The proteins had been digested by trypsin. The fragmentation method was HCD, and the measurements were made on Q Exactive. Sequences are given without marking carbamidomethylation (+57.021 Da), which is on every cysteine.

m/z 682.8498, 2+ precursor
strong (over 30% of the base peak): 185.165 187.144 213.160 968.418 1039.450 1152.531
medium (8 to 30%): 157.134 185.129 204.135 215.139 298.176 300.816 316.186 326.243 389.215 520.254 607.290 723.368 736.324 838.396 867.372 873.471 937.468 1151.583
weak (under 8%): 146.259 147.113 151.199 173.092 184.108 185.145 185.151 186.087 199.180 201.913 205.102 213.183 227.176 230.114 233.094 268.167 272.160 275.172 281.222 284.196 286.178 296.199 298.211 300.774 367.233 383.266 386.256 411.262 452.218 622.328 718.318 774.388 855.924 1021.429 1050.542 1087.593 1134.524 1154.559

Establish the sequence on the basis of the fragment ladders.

In neutral form, the 2+ precursor at m/z 682.8498 has a mass of 1363.685 Da.

y ions: C-terminus first, starting mass water plus a proton (19.018):
y1 147.113: +128.095 = K
y2 204.135: +57.022 = G
y3 275.172: +71.037 = A
y4 389.215: +114.043 = N
y5 520.254: +131.039 = M
y6 607.290: +87.036 = S
y7 736.324: +129.034 = E
y8 867.372: +131.048 = M
y9 968.418: +101.046 = T
y10 1039.450: +71.032 = A
y11 1152.531: +113.081 = L/I
Going from the last y ion to the whole peptide (MH+): 212.16 = a gap that fits L/I + V (order open)

b series, N-terminal end first, starting from the mass of a proton (1.007):
b2 213.160: +212.153 = a gap that fits L/I + V (order open)
b3 326.243: +113.083 = L/I

That gives <gap 212.153>LATMESMNAGK; these steps do not settle the rest. L stands for leucine or isoleucine, which have the same mass.

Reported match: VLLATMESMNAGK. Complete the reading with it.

Gap 212.153 -> VL (212.152)
The peptide's calculated mass is 1363.684 Da.

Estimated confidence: high
Peak assignments:
ion	m/z
b2	213.160
a2	185.165
y10	1039.450
y11	1152.531
y9	968.418
b3	326.243
y7	736.324
y8	867.372
y6	607.290
y4	389.215
internal LA	185.129
internal LA-CO	157.134
y2	204.135
y5	520.254
y10-H2O	1021.429
y1	147.113
internal LL	227.176
internal AT	173.092
y11-H2O	1134.524
internal LL-CO	199.180
internal LAT	286.178
y3	275.172
y7-H2O	718.318
internal LAT-H2O	268.167
internal LLA	298.211
internal TM	233.094
internal TM-CO	205.102
internal NA	186.087
Probable second peptide in the scan: TLTIVDTGIGM[+15.9949]TK/2 at m/z 683.37, with b2 215.139, b3 316.186, y4 452.218, y6 622.328, y7 723.368, y8 838.396, y9 937.468